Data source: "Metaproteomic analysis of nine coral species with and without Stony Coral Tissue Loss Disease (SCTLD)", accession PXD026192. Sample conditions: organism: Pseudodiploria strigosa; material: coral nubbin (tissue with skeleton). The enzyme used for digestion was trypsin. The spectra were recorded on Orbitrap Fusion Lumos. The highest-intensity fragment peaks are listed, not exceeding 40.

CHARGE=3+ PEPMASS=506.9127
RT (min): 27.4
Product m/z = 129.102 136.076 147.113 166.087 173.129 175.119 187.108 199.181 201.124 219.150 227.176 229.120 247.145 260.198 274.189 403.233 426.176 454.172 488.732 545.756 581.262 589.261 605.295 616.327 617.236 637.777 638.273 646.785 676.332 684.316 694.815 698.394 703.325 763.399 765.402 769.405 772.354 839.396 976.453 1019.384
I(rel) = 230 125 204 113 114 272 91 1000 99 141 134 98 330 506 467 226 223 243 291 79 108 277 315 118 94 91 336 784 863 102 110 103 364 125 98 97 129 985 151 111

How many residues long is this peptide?
It contains 13 residues.

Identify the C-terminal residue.
Arginine, i.e. R.

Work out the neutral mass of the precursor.
1517.716 Da; that is (m/z − 1.00728) times 3.

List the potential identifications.
LIDSNHYASDEVR
Conf.: near certain

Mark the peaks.
y1 = 175.119; y2 = 274.189; y3 = 403.233; y5 = 605.295; y6 = 676.332; y7 = 839.396; y8 = 976.453; y8^2 = 488.732; y9^2 = 545.756; y10^2 = 589.261; y11^2 = 646.785; y12^2 = 703.325; b2 = 227.176; y11-H2O^2 = 637.777; y11-NH3^2 = 638.273; y12-NH3^2 = 694.815; a2 = 199.181; internal ID-CO = 201.124; internal ID = 229.120; internal DSNH = 454.172; imm(Y) = 136.076

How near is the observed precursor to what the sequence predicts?
The deviation from the calculated m/z of 506.9110 is +3.4 ppm.

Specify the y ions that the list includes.
y1, y2, y3, y5, y6, y7, y8, y9, y10, y11 and y12.

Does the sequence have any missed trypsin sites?
None present.

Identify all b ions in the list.
b2.